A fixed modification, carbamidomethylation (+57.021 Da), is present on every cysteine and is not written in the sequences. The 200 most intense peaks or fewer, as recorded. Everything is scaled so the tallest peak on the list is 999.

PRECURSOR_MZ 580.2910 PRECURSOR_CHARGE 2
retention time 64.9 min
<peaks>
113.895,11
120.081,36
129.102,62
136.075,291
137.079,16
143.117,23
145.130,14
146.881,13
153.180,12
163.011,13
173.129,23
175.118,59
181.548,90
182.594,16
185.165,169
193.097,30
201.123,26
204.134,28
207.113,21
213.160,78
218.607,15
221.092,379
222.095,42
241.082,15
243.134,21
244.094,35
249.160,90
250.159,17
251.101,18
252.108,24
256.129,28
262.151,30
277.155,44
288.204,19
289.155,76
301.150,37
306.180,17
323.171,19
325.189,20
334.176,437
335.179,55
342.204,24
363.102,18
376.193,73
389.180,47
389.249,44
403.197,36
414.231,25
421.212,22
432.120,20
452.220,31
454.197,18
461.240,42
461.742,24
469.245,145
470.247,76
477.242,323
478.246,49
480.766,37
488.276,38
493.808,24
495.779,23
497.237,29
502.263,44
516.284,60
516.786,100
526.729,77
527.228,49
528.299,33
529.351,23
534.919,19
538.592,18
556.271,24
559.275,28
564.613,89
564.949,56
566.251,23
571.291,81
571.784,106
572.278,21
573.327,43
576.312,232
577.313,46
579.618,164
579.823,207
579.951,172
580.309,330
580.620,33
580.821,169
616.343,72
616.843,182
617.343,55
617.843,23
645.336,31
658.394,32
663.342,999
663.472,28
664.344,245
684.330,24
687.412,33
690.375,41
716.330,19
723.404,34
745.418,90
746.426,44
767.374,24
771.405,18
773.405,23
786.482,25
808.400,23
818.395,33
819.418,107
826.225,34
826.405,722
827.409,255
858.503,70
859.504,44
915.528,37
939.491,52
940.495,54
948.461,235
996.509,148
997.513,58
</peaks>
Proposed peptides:
  YGLYSVTNSR (confidence 99%)
Molecular formula: C51H78N14O17 | Calculated mass: 1158.5669 Da | Mass error: +0.4 ppm | Share of listed intensity explained: 54% | Bonds covered: 9 of 9 | Protein: Tyrosine-protein phosphatase non-receptor type 6 (Ptpn6, P29351) | Organism: Mus musculus | Precursor neutral mass: 1158.567 Da
Fragment ions: y1 +R = 175.118 | y2 +S = 262.151 | y3 +N = 376.193 | y4 +T = 477.242 | y5 +V = 576.312 | y6 +S = 663.342 | y7 +Y = 826.405 | y8 +L = 939.491 | y9 +G = 996.509 | b2 +YG = 221.092 | b3 +L = 334.176 | b4 +Y = 497.237 | y6-H2O = 645.336 | y6-H2O^2 = 323.171 | y7-H2O = 808.400 | y8-H2O^2 = 461.240 | a2 = 193.097 | a3 = 306.180 | a4 = 469.245 | prec-H2O^2 = 571.291 | internal-VT-CO = 173.129 | internal-VT = 201.123 | internal-LY-CO = 249.160 | internal-YS = 251.101 | internal-LY = 277.155 | Imm-Y = 136.075 | Imm-Y iso1 = 137.079 | b2 iso1 = 222.095 | b3 iso1 = 335.179 | y8-H2O^2 iso1 = 461.742 | a4 iso1 = 470.247 | y4 iso1 = 478.246 | y5 iso1 = 577.313 | y6 iso1 = 664.344 | y7 iso1 = 827.409 | y8 iso1 = 940.495 | y9 iso1 = 997.513

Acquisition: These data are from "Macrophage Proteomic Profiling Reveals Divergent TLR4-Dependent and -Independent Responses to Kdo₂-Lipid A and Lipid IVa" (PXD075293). Species: Mus musculus. Sample conditions: strain: immortalized bone-marrow-derived macrophages (iBMDM); material: cells; genotype: wild type; treatment: Pam3CSK4 priming then transfected Kdo2-lipid A (double stimulation); time: 6 h priming then 24 h transfection. Digestion enzyme: trypsin. The instrument was LTQ Orbitrap Elite, and the fragmentation method was HCD.